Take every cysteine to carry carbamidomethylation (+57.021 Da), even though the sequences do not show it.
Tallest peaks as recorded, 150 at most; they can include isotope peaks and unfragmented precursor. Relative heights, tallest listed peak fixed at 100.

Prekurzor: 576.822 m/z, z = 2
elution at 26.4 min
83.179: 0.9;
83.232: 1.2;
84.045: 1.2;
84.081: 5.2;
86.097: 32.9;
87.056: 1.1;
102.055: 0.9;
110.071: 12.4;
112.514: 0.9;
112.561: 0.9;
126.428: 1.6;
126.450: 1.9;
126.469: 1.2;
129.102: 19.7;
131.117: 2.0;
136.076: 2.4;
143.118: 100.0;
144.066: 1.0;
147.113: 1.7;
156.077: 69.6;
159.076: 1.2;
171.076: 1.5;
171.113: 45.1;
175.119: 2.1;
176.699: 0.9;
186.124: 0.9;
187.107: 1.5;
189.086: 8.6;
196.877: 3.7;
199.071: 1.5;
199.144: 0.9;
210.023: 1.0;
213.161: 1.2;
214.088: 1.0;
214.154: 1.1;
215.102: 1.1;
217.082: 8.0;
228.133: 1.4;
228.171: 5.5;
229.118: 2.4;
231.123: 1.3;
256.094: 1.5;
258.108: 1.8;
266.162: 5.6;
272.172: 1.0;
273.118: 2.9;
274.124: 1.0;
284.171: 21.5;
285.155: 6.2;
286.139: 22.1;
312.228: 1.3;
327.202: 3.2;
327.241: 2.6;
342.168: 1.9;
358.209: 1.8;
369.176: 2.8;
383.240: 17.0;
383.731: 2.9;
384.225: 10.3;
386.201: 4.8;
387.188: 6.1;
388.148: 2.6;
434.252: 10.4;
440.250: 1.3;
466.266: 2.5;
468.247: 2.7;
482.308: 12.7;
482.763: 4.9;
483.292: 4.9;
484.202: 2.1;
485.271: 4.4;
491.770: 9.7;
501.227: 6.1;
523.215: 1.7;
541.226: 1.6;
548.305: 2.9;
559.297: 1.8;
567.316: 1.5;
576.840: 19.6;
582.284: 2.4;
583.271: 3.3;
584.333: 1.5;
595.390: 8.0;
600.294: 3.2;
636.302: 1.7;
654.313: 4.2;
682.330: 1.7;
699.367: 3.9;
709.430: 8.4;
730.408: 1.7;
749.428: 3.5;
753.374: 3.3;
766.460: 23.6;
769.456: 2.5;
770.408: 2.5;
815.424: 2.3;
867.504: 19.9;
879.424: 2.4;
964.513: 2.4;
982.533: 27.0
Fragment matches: y1 at 156.08, y2 at 284.17, y3 at 383.24, y4 at 482.31, y5 at 595.39, y6 at 709.43, y7 at 766.46, y7²⁺ at 383.73, y8 at 867.50, y8²⁺ at 434.25, y9 at 982.53, y9²⁺ at 491.77, y10²⁺ at 548.31, b2 at 171.11, b3 at 286.14, b4 at 387.19, b8 at 770.41, y2-H2O at 266.16, y7-NH3 at 749.43, y9-H2O at 964.51, y9-H2O²⁺ at 482.76, b4-H2O at 369.18, b6-NH3 at 541.23, b7-NH3 at 654.31, b8-NH3 at 753.37, a2 at 143.12, internal TG at 159.08, internal DT-CO at 189.09, internal DT-H2O at 199.07, internal VV at 199.14, internal LV at 213.16, internal DT at 217.08, internal NL at 228.13, internal VK at 228.17, internal LD at 229.12, internal TGN at 273.12, internal GNL at 285.16, internal LVV at 312.23, internal NLV at 327.20, internal VVK at 327.24, internal GNLV at 384.23, internal TGNL at 386.20, internal DTGN at 388.15, K-NH3 immonium at 84.08, L/I immonium at 86.10, N immonium at 87.06, H immonium at 110.07, internal TGN M+1 at 274.12
Candidate: GLDTGNLVVKH
Confidence in the match: 99%
Modifications: none
Calculated monoisotopic mass: 1151.6299 Da
Explained intensity: 80%
Bond coverage: 10 of 10
From protein: Large ribosomal subunit protein uL22 (SMACR_02562, A0A8S8ZDH9)
Species: Sordaria macrospora

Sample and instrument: The sample was taken from Sordaria macrospora. Sample details: strain: R19027 (wild type); genotype: wild type; genome: PRJNA391581; material: mycelium; time: 7 days; medium: BMM liquid medium; method: trypsin digestion, pH 8. Peptides were generated by digestion with trypsin.